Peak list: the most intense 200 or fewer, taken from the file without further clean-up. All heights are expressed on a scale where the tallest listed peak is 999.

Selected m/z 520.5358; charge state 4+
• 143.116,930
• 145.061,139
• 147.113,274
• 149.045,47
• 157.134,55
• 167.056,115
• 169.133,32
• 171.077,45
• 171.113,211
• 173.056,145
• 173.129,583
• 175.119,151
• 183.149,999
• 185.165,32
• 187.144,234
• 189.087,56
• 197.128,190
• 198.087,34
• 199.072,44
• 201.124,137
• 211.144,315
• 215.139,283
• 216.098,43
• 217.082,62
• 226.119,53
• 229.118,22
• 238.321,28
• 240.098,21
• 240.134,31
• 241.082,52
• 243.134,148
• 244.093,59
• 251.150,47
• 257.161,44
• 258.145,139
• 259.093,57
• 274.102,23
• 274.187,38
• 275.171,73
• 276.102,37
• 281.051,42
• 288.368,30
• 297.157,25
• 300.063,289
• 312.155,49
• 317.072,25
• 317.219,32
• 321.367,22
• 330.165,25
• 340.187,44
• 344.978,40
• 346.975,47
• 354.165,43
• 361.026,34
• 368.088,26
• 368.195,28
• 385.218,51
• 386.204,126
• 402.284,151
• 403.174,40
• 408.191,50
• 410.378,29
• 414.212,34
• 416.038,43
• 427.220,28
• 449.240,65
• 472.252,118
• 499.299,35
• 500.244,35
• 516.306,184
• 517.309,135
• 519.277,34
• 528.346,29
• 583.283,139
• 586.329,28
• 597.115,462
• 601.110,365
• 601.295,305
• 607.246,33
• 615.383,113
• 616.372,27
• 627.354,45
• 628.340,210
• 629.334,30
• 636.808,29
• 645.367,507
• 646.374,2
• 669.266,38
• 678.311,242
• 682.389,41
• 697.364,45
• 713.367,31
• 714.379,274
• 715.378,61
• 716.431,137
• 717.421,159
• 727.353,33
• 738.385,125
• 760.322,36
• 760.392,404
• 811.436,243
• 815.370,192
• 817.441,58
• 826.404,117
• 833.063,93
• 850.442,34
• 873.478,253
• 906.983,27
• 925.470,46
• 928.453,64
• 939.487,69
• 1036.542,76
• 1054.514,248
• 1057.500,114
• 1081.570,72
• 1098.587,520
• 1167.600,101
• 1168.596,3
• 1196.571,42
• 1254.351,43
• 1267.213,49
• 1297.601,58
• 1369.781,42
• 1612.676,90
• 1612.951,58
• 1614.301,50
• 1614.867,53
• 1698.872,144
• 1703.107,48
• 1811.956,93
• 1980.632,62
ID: AVPLESLRDPQLDQDRVK
Reliability: 99%
Close rivals: none
Elemental formula: C89H151N27O30
Calculated monoisotopic mass: 2078.1120 Da
Bond coverage: 9 of 17
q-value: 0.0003
Species: Schistosoma mansoni
Residues whose order the peaks leave open: A1-V2, E5-D9, P10-Q11, Q14-D15, R16-V17
Peaks accounted for:
ion	m/z
a2	143.116
y1	147.113
b2	171.113
int. LES-H2O	312.155
int. LES	330.165
int. PLE	340.187
int. LRD	385.218
y3	402.284
int. PLES	427.220
int. SLRD	472.252
y4-H2O	499.299
y5-H2O	627.354
y5-NH3	628.340
y5	645.367
y5+i	646.374
y6	760.392
y7	873.478
y9-NH3	1081.570
y9	1098.587
y14	1698.872
y15	1811.956

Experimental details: The analysed material came from Schistosoma mansoni. Experimental condition: material: esophageal fragment; time: adult, 45 days after mouse infection. Peptides were produced with trypsin as the protease.